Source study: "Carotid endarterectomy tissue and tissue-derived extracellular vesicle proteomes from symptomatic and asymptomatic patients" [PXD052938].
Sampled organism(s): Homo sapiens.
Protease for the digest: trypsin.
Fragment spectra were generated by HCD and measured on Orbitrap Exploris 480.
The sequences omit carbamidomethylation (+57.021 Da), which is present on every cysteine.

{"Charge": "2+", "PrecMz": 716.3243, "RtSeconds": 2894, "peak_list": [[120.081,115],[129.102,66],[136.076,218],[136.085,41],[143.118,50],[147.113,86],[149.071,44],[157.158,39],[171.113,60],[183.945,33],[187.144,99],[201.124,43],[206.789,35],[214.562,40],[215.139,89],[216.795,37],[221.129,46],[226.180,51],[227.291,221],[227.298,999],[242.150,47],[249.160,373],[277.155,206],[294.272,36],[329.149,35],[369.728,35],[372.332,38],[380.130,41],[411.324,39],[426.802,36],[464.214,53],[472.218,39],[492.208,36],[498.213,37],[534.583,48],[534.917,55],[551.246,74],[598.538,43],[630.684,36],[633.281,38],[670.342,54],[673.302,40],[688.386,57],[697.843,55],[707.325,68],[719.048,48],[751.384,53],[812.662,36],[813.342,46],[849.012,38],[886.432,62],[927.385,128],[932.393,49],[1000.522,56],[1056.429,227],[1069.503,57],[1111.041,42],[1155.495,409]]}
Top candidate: IYVENDFSW[Oxidation]DK
Probability: 0.75
Peak assignments:
120.08	imm F
129.10	y1-18
136.08	imm Y
147.11	y1
249.16	a2
277.16	b2
464.21	y3
551.25	y4
707.33	precursor-18^2
813.34	y6
927.39	y7
1056.43	y8
1155.50	y9